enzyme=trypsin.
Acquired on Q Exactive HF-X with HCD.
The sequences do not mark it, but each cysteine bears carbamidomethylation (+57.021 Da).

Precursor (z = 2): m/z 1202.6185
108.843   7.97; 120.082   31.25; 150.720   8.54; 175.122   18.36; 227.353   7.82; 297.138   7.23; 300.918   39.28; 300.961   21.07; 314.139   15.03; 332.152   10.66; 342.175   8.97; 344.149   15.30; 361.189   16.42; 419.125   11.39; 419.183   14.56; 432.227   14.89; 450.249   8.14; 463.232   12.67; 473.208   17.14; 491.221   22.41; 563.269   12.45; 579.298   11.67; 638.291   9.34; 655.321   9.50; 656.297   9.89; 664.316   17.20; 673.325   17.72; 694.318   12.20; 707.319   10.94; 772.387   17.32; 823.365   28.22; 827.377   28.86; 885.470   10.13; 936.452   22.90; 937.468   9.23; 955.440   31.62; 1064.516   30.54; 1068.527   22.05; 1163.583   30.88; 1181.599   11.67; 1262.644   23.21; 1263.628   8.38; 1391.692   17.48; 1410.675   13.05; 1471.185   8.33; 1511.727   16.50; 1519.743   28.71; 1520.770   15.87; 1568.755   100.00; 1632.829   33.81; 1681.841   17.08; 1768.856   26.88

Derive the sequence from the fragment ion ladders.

With a charge of 2+, the precursor at m/z 1202.6185 amounts to 2403.222 Da as a neutral molecule.

The y ions, taken from the C-terminus, build up from water plus a proton (19.018):
y1 175.122: +156.104 = R
y3 450.249: +275.127 = possibly F + Q, or K + M(+15.99)
y4 579.298: +129.049 = E
y5 694.318: +115.020 = D
y6 823.365: +129.047 = E
y7 936.452: +113.087 = L/I
y8 1064.516: +128.064 = Q
y9 1163.583: +99.067 = V
y10 1262.644: +99.061 = V
y11 1391.692: +129.048 = E
y12 1519.743: +128.051 = Q
y13 1632.829: +113.086 = L/I
From the final y ion to the full peptide (MH+): 771.40 = a gap, left open

b series, read from the N-terminus, beginning at a proton (1.007):
b 332.152: +331.145 = a gap, left open
b 673.325: +341.173 = a gap, left open
b 772.387: +99.062 = V
b 885.470: +113.083 = L/I

That gives <gap 331.145><gap 341.173>VLQEVVQLEDE<gap 275.127>R; these steps do not settle the rest. Read L as L or I.

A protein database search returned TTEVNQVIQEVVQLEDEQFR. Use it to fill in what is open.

331.145: TTE, 331.138 by calculation
341.173: VNQ, 341.170 by calculation
275.127: QF, 275.127 by calculation
Its calculated mass is 2403.192 Da, and the precursor gives 2403.222.

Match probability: 99%
Explained peaks: 120.08 = imm. F | 175.12 = y1 | 314.14 = b3-H2O | 332.15 = b3 | 450.25 = y3 | 579.30 = y4 | 655.32 = b6-H2O | 656.30 = b6-NH3 | 673.33 = b6 | 694.32 = y5 | 772.39 = b7 | 823.37 = y6 | 885.47 = b8 | 936.45 = y7 | 1064.52 = y8 | 1163.58 = y9 | 1262.64 = y10 | 1391.69 = y11 | 1519.74 = y12 | 1632.83 = y13